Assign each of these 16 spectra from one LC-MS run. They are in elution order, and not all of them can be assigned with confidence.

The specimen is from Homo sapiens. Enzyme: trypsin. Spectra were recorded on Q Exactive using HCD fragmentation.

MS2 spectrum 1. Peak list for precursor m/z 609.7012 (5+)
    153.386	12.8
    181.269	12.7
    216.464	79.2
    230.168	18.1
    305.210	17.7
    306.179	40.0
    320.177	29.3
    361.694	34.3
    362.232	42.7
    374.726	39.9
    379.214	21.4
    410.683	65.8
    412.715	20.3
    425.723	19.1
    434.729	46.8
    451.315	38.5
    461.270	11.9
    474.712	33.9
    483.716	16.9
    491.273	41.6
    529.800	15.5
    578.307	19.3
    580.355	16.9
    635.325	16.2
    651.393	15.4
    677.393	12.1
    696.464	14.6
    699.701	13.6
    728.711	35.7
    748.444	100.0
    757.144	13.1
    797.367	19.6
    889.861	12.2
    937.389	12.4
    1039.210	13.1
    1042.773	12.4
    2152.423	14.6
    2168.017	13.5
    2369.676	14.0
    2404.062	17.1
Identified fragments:
mz,ion
461.270,y5 2+
529.800,y6 2+ +H
362.232,b1 +[TMTpro]-G
491.273,b2 +E
578.307,b3 +S
635.325,b4 +G
797.367,b12 2+
677.393,y9-H3PO4 2+
305.210,whole tag
Proposed sequence: [TMTpro]-GESGQSTNREQDLLS[Phospho]HEQK[TMTpro]GR
How sure: fairly confident, 90%
Competing matches: none in contention

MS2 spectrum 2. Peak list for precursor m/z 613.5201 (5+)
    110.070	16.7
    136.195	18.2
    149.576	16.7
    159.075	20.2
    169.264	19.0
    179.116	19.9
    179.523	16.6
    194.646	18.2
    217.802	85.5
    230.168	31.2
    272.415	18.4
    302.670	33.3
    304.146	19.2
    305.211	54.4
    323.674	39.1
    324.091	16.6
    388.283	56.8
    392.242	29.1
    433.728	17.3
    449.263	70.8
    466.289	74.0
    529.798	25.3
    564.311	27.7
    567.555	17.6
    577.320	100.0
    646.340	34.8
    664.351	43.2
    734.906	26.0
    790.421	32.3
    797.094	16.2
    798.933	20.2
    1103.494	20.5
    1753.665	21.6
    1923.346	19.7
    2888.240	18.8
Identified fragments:
mz,ion
529.798,y6 2+
392.242,b1 +[TMTpro]-S
449.263,b2 +G
577.320,b3 +Q
664.351,b4 +S
564.311,y7-H3PO4 2+
734.906,y10-H3PO4 2+
798.933,y11-H3PO4 2+
646.340,b4-H2O
110.070,imm H
305.211,whole tag
Proposed sequence: [TMTpro]-SGQSADSK[TMTpro]QDLLS[Phospho]HEQK[TMTpro]GR
How sure: fairly confident, 90%
Competing matches: none in contention

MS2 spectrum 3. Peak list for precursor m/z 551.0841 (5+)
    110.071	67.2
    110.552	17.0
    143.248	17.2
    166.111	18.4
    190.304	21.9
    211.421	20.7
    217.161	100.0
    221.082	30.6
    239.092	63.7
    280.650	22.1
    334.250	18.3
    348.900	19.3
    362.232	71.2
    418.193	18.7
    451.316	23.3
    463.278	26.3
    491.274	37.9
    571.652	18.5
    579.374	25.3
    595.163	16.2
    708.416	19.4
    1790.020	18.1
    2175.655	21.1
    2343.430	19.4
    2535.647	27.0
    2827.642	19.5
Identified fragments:
mz,ion
451.316,y1 +K[TMTpro]
579.374,y2 +Q
708.416,y3 +E
362.232,b1 +[TMTpro]-G
491.274,b2 +E
463.278,a2
110.071,imm H
Proposed sequence: [TMTpro]-GESGQSTNREQDLLSHEQK[TMTpro]
How sure: fairly confident, 90%
Competing matches: none in contention

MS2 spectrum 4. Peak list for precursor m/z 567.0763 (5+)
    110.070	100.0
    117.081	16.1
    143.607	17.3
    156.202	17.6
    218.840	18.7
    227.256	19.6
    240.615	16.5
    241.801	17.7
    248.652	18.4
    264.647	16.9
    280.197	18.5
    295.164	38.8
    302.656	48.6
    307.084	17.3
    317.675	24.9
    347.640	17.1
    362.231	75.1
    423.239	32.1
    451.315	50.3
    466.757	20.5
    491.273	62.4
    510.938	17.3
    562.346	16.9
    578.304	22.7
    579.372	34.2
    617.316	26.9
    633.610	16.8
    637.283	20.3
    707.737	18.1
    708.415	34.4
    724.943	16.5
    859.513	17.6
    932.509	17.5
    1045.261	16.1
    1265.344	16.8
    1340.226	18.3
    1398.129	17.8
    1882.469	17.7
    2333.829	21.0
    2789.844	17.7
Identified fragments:
mz,ion
451.315,y1 +K[TMTpro]
579.372,y2 +Q
708.415,y3 +E
423.239,y4 2+ +H
932.509,y5 +S
466.757,y5 2+
510.938,y10 3+
362.231,b1 +[TMTpro]-G
491.273,b2 +E
578.304,b3 +S
562.346,y2-NH3
617.316,b4-H2O
110.070,imm H
Proposed sequence: [TMTpro]-GESGQS[Phospho]TNREQDLLSHEQK[TMTpro]
How sure: leaning, 65%
Competing matches: [TMTpro]-GESGQST[Phospho]NREQDLLSHEQK[TMTpro] [doubtful, 30%]

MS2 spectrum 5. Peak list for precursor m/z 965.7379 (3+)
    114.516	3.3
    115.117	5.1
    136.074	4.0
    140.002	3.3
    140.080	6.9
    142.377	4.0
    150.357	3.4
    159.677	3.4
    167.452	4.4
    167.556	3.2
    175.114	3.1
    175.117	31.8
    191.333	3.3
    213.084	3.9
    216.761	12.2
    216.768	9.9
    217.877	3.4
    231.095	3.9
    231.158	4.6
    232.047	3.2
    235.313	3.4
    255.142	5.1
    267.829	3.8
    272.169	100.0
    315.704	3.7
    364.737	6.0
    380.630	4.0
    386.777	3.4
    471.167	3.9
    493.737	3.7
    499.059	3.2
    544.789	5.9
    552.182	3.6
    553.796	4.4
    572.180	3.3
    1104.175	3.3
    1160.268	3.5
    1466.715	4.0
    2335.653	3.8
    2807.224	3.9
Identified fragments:
mz,ion
175.117,y1 +R
272.169,y2 +P
231.158,b1 2+ +[TMTpro]-R
493.737,b5 2+
255.142,y2-NH3
364.737,b4-H3PO4 2+
544.789,b7-H3PO4 2+
1466.715,b10-H3PO4
136.074,imm Y
Proposed sequence: [TMTpro]-RVS[Phospho]VC[Carbamidomethyl]AETYNPDEEEEDTDPR
How sure: fairly confident, 85%
Competing matches: another sequence or form [doubtful, 15%]

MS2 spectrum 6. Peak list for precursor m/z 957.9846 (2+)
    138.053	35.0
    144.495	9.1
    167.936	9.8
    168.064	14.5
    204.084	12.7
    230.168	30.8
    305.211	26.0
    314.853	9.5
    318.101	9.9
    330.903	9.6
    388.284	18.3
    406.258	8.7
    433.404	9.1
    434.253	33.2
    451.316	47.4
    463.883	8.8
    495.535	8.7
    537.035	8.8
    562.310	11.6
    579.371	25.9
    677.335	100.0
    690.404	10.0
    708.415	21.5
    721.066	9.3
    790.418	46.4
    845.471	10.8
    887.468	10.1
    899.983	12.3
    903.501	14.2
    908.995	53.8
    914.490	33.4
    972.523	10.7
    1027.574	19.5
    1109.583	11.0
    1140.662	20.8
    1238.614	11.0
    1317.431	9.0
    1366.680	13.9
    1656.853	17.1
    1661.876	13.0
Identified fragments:
mz,ion
451.316,y1 +K[TMTpro]
579.371,y2 +Q
708.415,y3 +E
845.471,y4 +H
434.253,b1 +[TMTpro]-E
562.310,b2 +Q
677.335,b3 +D
790.418,b4 +L
903.501,b5 +L
690.404,y3-H2O
914.490,y5-H3PO4
1027.574,y6-H3PO4
1140.662,y7-H3PO4
972.523,b6-H3PO4
1109.583,b7-H3PO4
1238.614,b8-H3PO4
1366.680,b9-H3PO4
406.258,a1
908.995,precursor-H3PO4 2+
305.211,whole tag
Proposed sequence: [TMTpro]-EQDLLS[Phospho]HEQK[TMTpro]
How sure: confident, 99%
Competing matches: none in contention

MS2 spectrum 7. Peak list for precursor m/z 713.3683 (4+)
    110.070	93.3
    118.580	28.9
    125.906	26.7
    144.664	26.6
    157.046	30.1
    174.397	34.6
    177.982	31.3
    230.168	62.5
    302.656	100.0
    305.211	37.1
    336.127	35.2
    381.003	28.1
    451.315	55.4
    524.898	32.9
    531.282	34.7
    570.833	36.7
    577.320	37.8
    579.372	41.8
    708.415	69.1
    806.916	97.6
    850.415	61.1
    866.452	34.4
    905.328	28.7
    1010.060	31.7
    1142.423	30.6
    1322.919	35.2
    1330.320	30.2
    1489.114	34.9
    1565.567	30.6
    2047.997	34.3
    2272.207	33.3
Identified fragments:
mz,ion
451.315,y1 +K[TMTpro]
579.372,y2 +Q
708.415,y3 +E
577.320,b3 +[TMTpro]-SGQ
850.415,b6 +SAD
806.916,b10 2+
570.833,y7-H3PO4 2+
110.070,imm H
305.211,whole tag
Proposed sequence: [TMTpro]-SGQSADSK[TMTpro]QDLLS[Phospho]HEQK[TMTpro]
How sure: fairly confident, 90%
Competing matches: none in contention

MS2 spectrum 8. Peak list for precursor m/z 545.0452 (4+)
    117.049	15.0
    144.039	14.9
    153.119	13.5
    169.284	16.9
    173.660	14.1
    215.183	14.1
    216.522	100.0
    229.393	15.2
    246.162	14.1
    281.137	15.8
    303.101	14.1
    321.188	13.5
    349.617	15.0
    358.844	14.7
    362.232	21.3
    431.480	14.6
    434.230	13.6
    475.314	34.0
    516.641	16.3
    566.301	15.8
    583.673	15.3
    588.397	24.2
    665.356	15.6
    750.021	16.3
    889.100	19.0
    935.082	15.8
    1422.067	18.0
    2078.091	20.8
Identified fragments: -
Proposed sequence: no reliable match

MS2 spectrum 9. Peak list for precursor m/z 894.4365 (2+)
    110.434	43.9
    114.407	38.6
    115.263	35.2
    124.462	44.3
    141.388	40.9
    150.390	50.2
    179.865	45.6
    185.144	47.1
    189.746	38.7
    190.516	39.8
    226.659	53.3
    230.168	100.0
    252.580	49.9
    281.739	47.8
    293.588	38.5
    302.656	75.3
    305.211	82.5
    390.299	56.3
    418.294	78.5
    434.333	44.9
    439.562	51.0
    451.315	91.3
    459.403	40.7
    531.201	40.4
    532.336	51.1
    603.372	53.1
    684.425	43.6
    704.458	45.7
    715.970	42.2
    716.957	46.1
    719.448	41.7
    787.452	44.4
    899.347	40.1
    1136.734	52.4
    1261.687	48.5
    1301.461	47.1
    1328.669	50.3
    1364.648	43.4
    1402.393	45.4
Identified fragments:
mz,ion
451.315,y1 +K[TMTpro]
418.294,b1 +[TMTpro]-I
532.336,b2 +N
603.372,b3 +A
704.458,y4-H3PO4
390.299,a1
Proposed sequence: [TMTpro]-INAS[Phospho]TDS[Phospho]LAK[TMTpro]
How sure: tentative, 60%
Competing matches: [TMTpro]-INAST[Phospho]DS[Phospho]LAK[TMTpro] [doubtful, 35%]

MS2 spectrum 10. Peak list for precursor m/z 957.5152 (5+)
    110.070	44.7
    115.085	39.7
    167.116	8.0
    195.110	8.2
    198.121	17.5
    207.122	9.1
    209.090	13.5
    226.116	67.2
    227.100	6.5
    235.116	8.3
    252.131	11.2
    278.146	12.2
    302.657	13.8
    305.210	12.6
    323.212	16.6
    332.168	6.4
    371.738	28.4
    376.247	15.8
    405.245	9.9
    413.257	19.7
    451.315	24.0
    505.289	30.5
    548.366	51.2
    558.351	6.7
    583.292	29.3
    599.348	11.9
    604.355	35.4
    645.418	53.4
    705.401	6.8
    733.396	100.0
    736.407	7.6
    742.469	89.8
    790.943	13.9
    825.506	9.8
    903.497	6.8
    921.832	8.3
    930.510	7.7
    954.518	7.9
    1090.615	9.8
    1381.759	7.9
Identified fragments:
mz,ion
451.315,y1 +K[TMTpro]
548.366,y2 +P
645.418,y3 +P
323.212,y3 2+
742.469,y4 +P
371.738,y4 2+
376.247,b1 +[TMTpro]-A
505.289,b2 +E
604.355,b3 +V
733.396,b4 +E
921.832,b19 3+
825.506,y5-H3PO4
413.257,y5-H3PO4 2+
705.401,a4
167.116,int PP-CO
195.110,int PP
198.121,int PQ-CO
207.122,int PH-CO
209.090,int EP-H2O
226.116,int PQ
227.100,int EP
235.116,int PH
332.168,int PPH
405.245,int PPPL
599.348,int PPPPPL
110.070,imm H
305.210,whole tag
Proposed sequence: [TMTpro]-AEVEPQPQPEPTPVREEIK[TMTpro]PPPPPLPPHPAT[Phospho]PPPK[TMTpro]
How sure: fairly confident, 85%
Competing matches: another sequence or form [doubtful, 15%]

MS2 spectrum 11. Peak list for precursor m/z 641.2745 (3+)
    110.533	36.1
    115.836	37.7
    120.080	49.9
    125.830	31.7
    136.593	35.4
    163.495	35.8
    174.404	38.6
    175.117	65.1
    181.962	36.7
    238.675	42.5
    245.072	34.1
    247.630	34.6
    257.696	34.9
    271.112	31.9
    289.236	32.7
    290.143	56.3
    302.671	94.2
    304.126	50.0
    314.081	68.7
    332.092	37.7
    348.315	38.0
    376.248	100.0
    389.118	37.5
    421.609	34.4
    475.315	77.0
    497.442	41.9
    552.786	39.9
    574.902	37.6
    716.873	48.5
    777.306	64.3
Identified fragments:
mz,ion
175.117,y1 +R
290.143,y2 +D
777.306,y6
376.248,b1 +[TMTpro]-A
475.315,b2 +V
120.080,imm F
Proposed sequence: [TMTpro]-AVSDS[Phospho]FGPGEWDDR
How sure: tentative, 45%
Competing matches: [TMTpro]-AVS[Phospho]DSFGPGEWDDR [tentative, 45%]

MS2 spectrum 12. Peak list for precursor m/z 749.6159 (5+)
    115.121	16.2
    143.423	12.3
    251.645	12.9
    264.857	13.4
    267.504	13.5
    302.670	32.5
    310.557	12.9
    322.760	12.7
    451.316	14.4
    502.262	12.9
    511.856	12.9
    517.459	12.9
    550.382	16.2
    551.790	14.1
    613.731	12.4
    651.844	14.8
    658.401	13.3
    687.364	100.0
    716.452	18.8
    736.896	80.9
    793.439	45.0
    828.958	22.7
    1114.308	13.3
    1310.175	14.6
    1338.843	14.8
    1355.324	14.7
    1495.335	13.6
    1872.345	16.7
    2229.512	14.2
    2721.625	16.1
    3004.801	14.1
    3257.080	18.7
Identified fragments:
mz,ion
451.316,y1 +K[TMTpro]
550.382,y2 +V
551.790,b7 2+
651.844,b9 2+ +VT
687.364,b10 2+ +A
736.896,b11 2+ +V
793.439,b12 2+ +L
828.958,b13 2+ +A
Proposed sequence: [TMTpro]-SVRPNDEVTAVLAVQTELK[TMTpro]EC[Carbamidomethyl]M[Oxidation]VVK[TMTpro]
How sure: fairly confident, 90%
Competing matches: none in contention

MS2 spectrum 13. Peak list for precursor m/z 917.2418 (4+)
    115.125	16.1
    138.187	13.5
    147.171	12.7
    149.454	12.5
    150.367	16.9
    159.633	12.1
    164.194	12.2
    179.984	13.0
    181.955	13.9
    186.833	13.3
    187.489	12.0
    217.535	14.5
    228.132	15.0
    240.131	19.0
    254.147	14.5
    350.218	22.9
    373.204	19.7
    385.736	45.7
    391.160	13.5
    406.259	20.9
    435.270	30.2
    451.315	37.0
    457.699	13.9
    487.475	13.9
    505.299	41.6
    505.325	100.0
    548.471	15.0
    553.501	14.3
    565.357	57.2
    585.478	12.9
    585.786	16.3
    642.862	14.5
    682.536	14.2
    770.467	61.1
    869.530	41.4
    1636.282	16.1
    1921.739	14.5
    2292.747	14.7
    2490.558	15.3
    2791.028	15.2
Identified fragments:
mz,ion
451.315,y1 +K[TMTpro]
565.357,y2 +N
406.259,b1 +[TMTpro]-T
505.325,b2 +V
770.467,b5 +PPA
869.530,b6 +V
373.204,int TGIT
Proposed sequence: [TMTpro]-TVPPAVTGITFLSGGQSEEEASINLNAINK[TMTpro]
How sure: tentative, 60%
Competing matches: another sequence or form [tentative, 40%]

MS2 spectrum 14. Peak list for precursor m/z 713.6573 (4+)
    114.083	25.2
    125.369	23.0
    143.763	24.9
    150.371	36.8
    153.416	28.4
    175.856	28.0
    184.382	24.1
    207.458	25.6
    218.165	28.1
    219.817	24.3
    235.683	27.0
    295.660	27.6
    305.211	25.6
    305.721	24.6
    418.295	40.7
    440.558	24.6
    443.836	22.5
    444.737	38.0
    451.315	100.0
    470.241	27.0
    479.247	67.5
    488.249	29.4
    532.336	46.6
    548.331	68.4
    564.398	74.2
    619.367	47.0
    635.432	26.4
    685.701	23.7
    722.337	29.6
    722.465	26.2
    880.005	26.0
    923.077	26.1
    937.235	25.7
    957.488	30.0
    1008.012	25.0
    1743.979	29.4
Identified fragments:
mz,ion
451.315,y1 +K[TMTpro]
564.398,y2 +L
635.432,y3 +A
722.465,y4 +S
418.295,b1 +[TMTpro]-I
532.336,b2 +N
619.367,int AK[TMTpro]D
305.211,whole tag
Proposed sequence: [TMTpro]-INAS[Phospho]TDSLAK[TMTpro]DLIVSALK[TMTpro]
How sure: tentative, 55%
Competing matches: [TMTpro]-INAST[Phospho]DSLAK[TMTpro]DLIVSALK[TMTpro] [doubtful, 30%]; another sequence or form [doubtful, 15%]

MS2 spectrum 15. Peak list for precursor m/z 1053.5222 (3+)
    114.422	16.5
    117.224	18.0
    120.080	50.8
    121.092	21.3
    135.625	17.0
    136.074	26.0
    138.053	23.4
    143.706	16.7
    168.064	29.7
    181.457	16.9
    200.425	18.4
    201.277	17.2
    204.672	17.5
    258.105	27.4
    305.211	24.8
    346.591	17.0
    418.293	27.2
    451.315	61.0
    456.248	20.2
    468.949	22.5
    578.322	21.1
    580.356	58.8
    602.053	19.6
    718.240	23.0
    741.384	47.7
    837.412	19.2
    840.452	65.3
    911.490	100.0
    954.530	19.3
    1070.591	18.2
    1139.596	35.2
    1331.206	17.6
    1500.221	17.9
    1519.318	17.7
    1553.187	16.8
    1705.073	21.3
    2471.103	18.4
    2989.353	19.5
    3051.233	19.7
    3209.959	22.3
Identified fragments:
mz,ion
451.315,y1 +K[TMTpro]
580.356,y2 +E
954.530,y6
418.293,b1 +[TMTpro]-L
578.322,b2 +C[Carbamidomethyl]
741.384,b3 +Y
840.452,b4 +V
911.490,b5 +A
1139.596,b7 +LD
258.105,int EQ
120.080,imm F
136.074,imm Y
305.211,whole tag
Proposed sequence: [TMTpro]-LC[Carbamidomethyl]YVALDFEQEMATAASSSSLEK[TMTpro]
How sure: fairly confident, 90%
Competing matches: none in contention

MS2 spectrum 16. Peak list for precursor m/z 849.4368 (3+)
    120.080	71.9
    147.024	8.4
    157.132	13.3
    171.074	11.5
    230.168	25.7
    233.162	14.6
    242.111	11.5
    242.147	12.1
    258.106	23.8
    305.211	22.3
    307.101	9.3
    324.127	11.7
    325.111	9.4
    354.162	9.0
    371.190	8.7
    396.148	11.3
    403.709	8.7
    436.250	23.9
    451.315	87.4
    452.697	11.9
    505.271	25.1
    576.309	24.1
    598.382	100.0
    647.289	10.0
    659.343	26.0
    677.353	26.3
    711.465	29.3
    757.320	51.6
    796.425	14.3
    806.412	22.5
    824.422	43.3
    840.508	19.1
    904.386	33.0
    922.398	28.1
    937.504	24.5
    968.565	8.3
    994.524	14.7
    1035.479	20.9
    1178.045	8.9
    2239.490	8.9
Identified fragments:
mz,ion
451.315,y1 +K[TMTpro]
598.382,y2 +F
711.465,y3 +L
840.508,y4 +E
968.565,y5 +Q
436.250,b1 +[TMTpro]-M
922.398,b5
1035.479,b6 +I
505.271,b2-H3PO4
576.309,b3-H3PO4
677.353,b4-H3PO4
757.320,b4-H2O
824.422,b5-H3PO4
904.386,b5-H2O
937.504,b6-H3PO4
994.524,b7-H3PO4
242.147,int IQ
258.106,int QE
371.190,int IQE
120.080,imm F
305.211,whole tag
Proposed sequence: [TMTpro]-MS[Phospho]ATFIGNSTAIQELFK[TMTpro]
How sure: fairly confident, 95%
Competing matches: none in contention